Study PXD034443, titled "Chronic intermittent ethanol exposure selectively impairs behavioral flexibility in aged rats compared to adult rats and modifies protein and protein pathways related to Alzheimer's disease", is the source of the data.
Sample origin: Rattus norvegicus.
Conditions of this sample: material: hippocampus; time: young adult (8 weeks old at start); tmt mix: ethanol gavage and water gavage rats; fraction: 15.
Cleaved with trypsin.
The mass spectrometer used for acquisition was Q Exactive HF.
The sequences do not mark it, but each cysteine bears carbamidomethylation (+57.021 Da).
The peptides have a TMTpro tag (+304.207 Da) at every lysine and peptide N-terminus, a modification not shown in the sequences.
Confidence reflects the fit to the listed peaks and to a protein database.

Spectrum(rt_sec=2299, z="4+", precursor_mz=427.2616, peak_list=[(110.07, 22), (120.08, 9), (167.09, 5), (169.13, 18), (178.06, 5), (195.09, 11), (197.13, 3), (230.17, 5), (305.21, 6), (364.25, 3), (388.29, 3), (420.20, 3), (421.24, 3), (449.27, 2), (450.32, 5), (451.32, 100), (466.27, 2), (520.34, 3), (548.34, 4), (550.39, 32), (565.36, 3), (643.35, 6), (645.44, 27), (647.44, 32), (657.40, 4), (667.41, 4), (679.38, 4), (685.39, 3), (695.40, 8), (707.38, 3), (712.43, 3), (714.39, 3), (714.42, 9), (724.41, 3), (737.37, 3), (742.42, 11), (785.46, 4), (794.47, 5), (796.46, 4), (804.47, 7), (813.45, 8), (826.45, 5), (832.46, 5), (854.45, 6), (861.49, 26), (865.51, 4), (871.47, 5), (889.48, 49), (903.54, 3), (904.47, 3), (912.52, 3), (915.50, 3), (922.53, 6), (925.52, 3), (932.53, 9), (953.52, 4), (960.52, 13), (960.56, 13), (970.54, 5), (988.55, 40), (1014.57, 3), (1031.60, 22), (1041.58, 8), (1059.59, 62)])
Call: GHGSVFVAPVK (confident, 98%)
Formula: C67[13C]14H130N16[15N]4O19; Mass error: +0.0 ppm; Matched intensity: 71%; Bonds covered: 7 of 10; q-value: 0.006; From protein: Microtubule-associated protein 6 (Map6, Q63560); Position in protein: 831-841; Protein's organism: Rattus norvegicus; Stretches of unproven order: G1-S4
Assignments:
immonium H 110.07
immonium F 120.08
int HG-CO 167.09
int PV-CO 169.13
int HG 195.09
int PV 197.13
whole tag 305.21
y1 451.32
y2 550.39
b4 643.35
y3 647.44
a5 714.42
b5-H2O 724.41
b5 742.42
a6 861.49
b6-H2O 871.47
b6 889.48
a7 960.56
b7-H2O 970.54
b7 988.55
a8 1031.60
b8-H2O 1041.58
b8 1059.59